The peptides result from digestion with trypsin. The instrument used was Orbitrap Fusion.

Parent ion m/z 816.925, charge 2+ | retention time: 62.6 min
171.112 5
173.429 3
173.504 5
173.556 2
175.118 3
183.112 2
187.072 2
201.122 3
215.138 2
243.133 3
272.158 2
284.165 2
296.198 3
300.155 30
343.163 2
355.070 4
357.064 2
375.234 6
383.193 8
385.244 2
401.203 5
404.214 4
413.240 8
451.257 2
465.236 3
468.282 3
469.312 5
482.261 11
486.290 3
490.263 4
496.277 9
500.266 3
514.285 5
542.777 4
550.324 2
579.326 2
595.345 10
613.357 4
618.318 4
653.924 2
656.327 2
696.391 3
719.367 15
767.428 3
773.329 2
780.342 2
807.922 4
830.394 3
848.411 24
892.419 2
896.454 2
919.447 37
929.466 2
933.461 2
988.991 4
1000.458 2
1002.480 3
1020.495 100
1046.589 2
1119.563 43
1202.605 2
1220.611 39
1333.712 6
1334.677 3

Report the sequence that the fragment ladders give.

Since the precursor at m/z 816.925 has charge 2+, its neutral mass is 1631.835 Da.

The y-ion series, read from the C-terminus, with a start of 19.018 (water plus a proton):
y1 175.118: +156.100 = R
y3 375.234: +200.116 = tentatively L/I + S, or T + V, order unknown
y4 490.263: +115.029 = D
y5 618.318: +128.055 = Q
y6 719.367: +101.049 = T
y7 848.411: +129.044 = E
y8 919.447: +71.036 = A
y9 1020.495: +101.048 = T
y10 1119.563: +99.068 = V
y11 1220.611: +101.048 = T
y12 1333.712: +113.101 = L/I
Spacing between the final y ion and MH+: 299.13 = a gap, left open

Here is the b series, read from the N-terminus and starting from a proton (1.007):
b2 171.112: +170.105 = tentatively A + V, or G + L/I, order unknown
b3 300.155: +129.043 = E
b4 413.240: +113.085 = L/I
b5 514.285: +101.045 = T
b6 613.357: +99.072 = V

Partial sequence: <170.105>ELTVTAETQD<200.116>R. Read L as L or I.

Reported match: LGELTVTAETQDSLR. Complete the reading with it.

LG accounts for the 170.105 gap (calc. 170.106).
SL accounts for the 200.116 gap (calc. 200.116).
Peptide mass: 1631.837 Da (calculated).

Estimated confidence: 0.99
Ions assigned:
y1	175.118
y3	375.234
y4	490.263
y5	618.318
y6	719.367
y7	848.411
y8	919.447
y9	1020.495
y10	1119.563
y11	1220.611
y12	1333.712
b2	171.112
b3	300.155
b4	413.240
b5	514.285
b6	613.357
y7-18	830.394
y9-18	1002.480
y11-18	1202.605
b5-18	496.277
b6-18	595.345
b7-18	696.391
b8-18	767.428
a3	272.158
a4	385.244
a5	486.290
precursor-18^2	807.922
int(TV-18)	183.112
int(GE)	187.072
int(TV)	201.122
int(LT)	215.138
int(EL)	243.133
int(GELT)	401.203